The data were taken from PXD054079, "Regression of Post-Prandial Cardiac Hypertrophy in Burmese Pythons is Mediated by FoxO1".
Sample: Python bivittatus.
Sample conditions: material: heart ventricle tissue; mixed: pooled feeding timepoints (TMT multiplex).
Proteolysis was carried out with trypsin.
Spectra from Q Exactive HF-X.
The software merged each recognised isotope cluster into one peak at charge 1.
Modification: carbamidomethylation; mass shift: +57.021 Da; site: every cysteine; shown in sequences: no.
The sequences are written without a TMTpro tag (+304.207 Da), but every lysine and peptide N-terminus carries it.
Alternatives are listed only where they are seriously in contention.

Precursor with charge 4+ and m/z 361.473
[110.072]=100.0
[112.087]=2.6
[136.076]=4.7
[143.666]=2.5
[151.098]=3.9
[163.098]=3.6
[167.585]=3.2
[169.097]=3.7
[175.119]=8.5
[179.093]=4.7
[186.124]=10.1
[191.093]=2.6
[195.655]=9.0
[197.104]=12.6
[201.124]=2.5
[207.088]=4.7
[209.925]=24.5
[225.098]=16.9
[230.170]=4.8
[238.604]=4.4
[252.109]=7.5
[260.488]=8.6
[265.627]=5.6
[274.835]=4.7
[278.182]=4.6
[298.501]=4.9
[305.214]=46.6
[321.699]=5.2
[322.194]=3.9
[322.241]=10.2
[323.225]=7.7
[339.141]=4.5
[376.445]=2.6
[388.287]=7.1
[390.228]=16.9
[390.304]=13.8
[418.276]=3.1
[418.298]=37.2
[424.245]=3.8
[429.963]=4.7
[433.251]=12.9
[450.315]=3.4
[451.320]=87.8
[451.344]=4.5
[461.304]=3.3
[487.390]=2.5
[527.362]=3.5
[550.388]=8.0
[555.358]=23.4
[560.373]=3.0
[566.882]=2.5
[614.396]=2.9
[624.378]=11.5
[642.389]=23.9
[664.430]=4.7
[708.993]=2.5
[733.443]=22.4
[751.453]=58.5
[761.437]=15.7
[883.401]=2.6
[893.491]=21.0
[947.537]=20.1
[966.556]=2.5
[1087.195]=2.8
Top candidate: IHSHNVK
Confidence in the match: almost certain, 99%
Chemical formula: C52[13C]14H109N15[15N]4O16
Matched intensity: 63%
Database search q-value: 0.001
Precursor neutral mass: 1441.863 Da
Order taken from the database: none
Peak labels:
ion	m/z
y1	451.320
y2	550.388
y3	664.430
y4^4+	201.124
b1	418.298
b2	555.358
b2^2+	278.182
b3	642.389
b3^2+	321.699
b4^2+	390.228
b4^3+	260.488
b5	893.491
b5^3+	298.501
b3-H2O	624.378
b4-H2O	761.437
a1	390.304
a2	527.362
a3	614.396
HS-CO internal	197.104
HS-H2O internal	207.088
HS internal	225.098
HN internal	252.109
SHN internal	339.141
imm. H	110.072
intact tag	305.214